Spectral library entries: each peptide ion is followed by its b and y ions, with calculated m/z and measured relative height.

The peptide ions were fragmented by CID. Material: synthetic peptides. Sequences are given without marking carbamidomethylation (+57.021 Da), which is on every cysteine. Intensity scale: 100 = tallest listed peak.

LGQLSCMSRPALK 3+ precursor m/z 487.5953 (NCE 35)
171.113 | 7 b2
214.647 | 1 y4²⁺
299.171 | 14 b3
336.214 | 2 y6²⁺
401.734 | 4 y7²⁺
412.255 | 6 b4
428.287 | 2 y4
481.749 | 22 y8²⁺
517.250 | 2 b9²⁺
525.265 | 65 y9²⁺
581.807 | 90 y10²⁺
601.294 | 1 b11²⁺
645.836 | 40 y11²⁺
657.836 | 4 b12²⁺
674.347 | 100 y12²⁺
790.359 | 4 b7
877.391 | 2 b8

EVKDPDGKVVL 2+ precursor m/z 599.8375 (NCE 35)
229.118 | 7 b2
231.170 | 15 y2
330.239 | 3 y3
357.213 | 8 b3
371.174 | 8 b7²⁺
435.222 | 4 b8²⁺
458.334 | 3 y4
472.240 | 52 b4
484.756 | 23 b9²⁺
485.782 | 78 y9²⁺
515.355 | 33 y5
534.290 | 92 b10²⁺
535.316 | 60 y10²⁺
569.293 | 5 b5
630.382 | 3 y6
684.320 | 18 b6
727.435 | 100 y7
741.341 | 4 b7
842.462 | 33 y8
869.436 | 18 b8
968.505 | 15 b9
970.557 | 11 y9
1067.573 | 3 b10

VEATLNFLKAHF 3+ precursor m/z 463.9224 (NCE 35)
229.118 | 15 b2
300.155 | 2 b3
374.182 | 1 y3
438.740 | 2 y7²⁺
495.282 | 4 y8²⁺
502.277 | 2 y4
545.806 | 14 y9²⁺
581.324 | 100 y10²⁺
612.840 | 1 b11²⁺
615.361 | 3 y5
628.330 | 2 b6
645.846 | 31 y11²⁺